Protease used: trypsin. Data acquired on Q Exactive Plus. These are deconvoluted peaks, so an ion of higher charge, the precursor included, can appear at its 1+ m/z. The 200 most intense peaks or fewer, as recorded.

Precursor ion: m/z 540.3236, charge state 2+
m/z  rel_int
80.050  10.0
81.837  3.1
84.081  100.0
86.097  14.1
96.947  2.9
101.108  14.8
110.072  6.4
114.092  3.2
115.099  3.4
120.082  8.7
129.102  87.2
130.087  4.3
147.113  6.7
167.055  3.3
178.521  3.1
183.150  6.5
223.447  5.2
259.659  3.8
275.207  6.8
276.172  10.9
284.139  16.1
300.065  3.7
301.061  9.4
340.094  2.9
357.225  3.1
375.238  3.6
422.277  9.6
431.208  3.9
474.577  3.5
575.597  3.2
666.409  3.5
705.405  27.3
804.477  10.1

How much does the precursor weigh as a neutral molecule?
1078.633 Da, obtained as 2 × (m/z − 1.00728).

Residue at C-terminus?
Lysine, K.

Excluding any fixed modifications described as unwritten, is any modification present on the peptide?
None.

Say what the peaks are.
y1	147.11
y2	275.21
y3	422.28
y5	705.41
y6	804.48
b2	276.17
b3	375.24
y1-H2O	129.10
y1-NH3	130.09
b3-H2O	357.23
a1	101.11
int(PWF)	431.21
immonium K-NH3	84.08
immonium F	120.08

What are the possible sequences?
{"KFVPWFKK": "secure"}

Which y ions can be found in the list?
y1, y2, y3, y5 and y6.

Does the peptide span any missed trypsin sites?
Cleavage did not occur after K1 and K7; the total is 2.

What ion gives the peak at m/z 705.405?
m/z 705.405 is assigned as y5, that is, the last 5 residues (PWFKK), charge 1+.

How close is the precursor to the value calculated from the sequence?
Taking 540.3237 as the calculated m/z, the error equals -0.1 ppm.